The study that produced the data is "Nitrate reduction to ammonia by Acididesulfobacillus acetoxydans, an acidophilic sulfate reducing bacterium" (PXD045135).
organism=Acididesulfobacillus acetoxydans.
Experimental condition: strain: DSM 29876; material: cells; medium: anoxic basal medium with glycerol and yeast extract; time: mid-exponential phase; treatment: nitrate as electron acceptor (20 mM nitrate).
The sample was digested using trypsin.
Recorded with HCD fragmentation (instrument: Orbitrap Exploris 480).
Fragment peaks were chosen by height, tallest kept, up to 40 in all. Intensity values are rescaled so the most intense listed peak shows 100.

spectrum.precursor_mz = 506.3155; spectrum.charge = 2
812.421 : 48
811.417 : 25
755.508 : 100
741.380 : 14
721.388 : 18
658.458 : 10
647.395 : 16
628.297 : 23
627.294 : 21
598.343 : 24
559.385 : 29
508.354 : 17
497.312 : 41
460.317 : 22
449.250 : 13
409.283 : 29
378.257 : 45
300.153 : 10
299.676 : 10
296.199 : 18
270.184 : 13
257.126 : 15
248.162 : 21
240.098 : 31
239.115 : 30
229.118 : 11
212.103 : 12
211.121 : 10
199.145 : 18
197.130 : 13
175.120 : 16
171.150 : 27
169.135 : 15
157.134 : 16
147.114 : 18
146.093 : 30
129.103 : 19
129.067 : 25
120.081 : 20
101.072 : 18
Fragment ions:
147.114,y1
248.162,y2
460.317,y4
559.385,y5
658.458,y6
755.508,y7
378.257,y7++
257.126,b2
129.103,y1-H2O
239.115,b2-H2O
240.098,b2-NH3
647.395,b6-H2O
101.072,a1
497.312,precursor-H2O++
169.135,internal-PV-CO
171.150,internal-VV-CO
197.130,internal-PV
199.145,internal-VV
296.199,internal-PVV
409.283,internal-PVVL
508.354,internal-PVVLV
Candidate: QQPVVLVTK, probability 99%
Modified residues: none
Theoretical neutral mass: 1010.6124 Da
Error: +4.0 ppm
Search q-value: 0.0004
Taxon: Acididesulfobacillus acetoxydans
Stretches of unproven order: L6-V7